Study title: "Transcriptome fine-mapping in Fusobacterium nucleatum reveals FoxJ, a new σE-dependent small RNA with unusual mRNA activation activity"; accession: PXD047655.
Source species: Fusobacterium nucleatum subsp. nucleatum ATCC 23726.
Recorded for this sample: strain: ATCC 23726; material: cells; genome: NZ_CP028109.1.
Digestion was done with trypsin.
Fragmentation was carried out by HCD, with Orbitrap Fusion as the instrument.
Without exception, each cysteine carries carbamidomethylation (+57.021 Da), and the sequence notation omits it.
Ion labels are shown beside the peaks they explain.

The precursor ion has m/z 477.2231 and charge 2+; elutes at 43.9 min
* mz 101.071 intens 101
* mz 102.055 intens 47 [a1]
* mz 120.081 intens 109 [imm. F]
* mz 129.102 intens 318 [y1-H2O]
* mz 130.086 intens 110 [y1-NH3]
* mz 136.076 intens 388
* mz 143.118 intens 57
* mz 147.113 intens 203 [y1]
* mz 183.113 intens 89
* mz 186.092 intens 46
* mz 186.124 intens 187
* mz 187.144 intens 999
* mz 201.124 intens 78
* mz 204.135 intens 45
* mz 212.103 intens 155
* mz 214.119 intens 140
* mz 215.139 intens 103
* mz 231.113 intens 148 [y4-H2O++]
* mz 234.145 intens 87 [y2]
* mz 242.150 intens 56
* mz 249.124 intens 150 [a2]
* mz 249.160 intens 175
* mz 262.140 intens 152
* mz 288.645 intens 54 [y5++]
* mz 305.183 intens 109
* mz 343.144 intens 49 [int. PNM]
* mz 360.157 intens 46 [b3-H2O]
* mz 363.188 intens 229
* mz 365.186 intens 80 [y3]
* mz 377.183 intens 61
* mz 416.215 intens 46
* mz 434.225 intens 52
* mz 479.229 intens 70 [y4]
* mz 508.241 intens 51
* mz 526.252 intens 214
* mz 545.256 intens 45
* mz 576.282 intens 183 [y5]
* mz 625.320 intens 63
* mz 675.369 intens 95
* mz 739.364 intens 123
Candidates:
* EFTPNMSK: confident
Mods: none; Chemical formula: C41H64N10O14S; Error: -0.8 ppm; Backbone bonds with an ion: 5 of 7; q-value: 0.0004; Taxon: Fusobacterium nucleatum; Observed mass: 952.432 Da
Likely co-fragmented peptide: TLNVYTDK (2+), giving b2 at 215.139 | y2 at 262.140 | y3 at 363.188 | y4 at 526.252 | y5 at 625.320 | y6 at 739.364